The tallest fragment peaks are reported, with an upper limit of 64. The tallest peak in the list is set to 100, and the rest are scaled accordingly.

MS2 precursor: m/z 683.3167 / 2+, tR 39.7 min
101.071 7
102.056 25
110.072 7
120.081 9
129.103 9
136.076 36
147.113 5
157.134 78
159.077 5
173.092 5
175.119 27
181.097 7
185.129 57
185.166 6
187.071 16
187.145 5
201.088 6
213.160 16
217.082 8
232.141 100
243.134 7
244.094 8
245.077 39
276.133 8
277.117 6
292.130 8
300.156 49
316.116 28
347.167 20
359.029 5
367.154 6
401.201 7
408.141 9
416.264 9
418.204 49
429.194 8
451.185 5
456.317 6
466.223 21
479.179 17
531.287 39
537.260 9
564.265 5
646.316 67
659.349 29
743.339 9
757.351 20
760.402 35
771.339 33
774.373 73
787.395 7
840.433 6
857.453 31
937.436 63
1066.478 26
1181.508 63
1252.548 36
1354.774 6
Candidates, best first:
#1 IADEYQDIADGR - 0.99
Precursor mass error: -1.4 ppm
Intensity explained: 76%
Source protein: Uncharacterized protein (Pden_3744, A1B8G7)
Protein positions: 43-54
Observed mass: 1364.619 Da
Order not fixed by the main ion series: none
Fragment annotation: 101.071 [Imm-Q]; 102.056 [Imm-E]; 136.076 [Imm-Y]; 157.134 [a2]; 159.077 [int(AD-CO)]; 175.119 [y1]; 185.129 [b2]; 187.071 [int(AD)]; 217.082 [int(DE-CO)]; 232.141 [y2]; 244.094 [int(QD)]; 245.077 [int(DE)]; 292.130 [int(YQ)]; 300.156 [b3]; 316.116 [int(ADE)]; 347.167 [y3]; 401.201 [a4]; 408.141 [int(DEY)]; 418.204 [y4]; 429.194 [b4]; 479.179 [int(ADEY)]; 531.287 [y5]; 646.316 [y6]; 757.351 [y7-NH3]; 774.373 [y7]; 937.436 [y8]; 1066.478 [y9]; 1181.508 [y10]; 1252.548 [y11]

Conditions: This one is from Paracoccus denitrificans PD1222. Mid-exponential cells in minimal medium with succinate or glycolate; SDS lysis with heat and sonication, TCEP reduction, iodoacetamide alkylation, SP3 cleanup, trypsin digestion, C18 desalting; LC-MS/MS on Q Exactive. Conditions of this sample: strain: PD1222; material: cells; time: mid-exponential phase; extract: SDS lysate, tryptic peptides (SP3). The enzyme used for digestion was trypsin. Instrument used: Q Exactive.